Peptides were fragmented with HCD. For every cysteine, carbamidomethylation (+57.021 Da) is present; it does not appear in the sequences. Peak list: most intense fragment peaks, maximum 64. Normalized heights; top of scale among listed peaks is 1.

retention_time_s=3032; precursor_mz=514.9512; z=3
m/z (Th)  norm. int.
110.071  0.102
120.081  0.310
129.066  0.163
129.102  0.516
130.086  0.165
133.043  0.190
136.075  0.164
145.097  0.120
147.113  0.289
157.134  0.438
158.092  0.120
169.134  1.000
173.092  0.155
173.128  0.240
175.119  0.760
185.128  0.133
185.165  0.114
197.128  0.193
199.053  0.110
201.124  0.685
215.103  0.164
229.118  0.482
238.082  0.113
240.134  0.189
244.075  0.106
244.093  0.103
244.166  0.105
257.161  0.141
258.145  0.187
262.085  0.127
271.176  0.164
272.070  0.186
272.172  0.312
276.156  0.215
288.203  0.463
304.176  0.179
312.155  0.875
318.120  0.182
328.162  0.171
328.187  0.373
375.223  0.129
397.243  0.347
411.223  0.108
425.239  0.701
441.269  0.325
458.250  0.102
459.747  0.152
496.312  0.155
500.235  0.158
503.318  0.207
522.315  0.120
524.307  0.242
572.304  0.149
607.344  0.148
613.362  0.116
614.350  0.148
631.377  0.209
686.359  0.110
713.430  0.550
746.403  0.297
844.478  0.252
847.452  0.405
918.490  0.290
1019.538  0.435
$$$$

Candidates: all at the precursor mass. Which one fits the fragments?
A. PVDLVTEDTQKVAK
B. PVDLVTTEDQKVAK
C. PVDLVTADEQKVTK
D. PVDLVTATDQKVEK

D: PVDLVTATDQKVEK. The number of matched b and y ions is 8 for A, 8 for B, 9 for C and 14 for D.

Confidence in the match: very high, 99%
Fragment assignments: y1-H2O+ (129.10), y1-NH3+ (130.09), y1+ (147.11), a2+ (169.13), b2+ (197.13), y2-H2O+ (258.15), y2+ (276.16), b3+ (312.16), int(VDL) (328.19), y3+ (375.22), a4+ (397.24), b4+ (425.24), y8++ (459.75), a5+ (496.31), y4+ (503.32), b5+ (524.31), b6-H2O+ (607.34), y5-H2O+ (613.36), y5-NH3+ (614.35), y5+ (631.38), y6+ (746.40), y7+ (847.45), y8+ (918.49), y9+ (1019.54)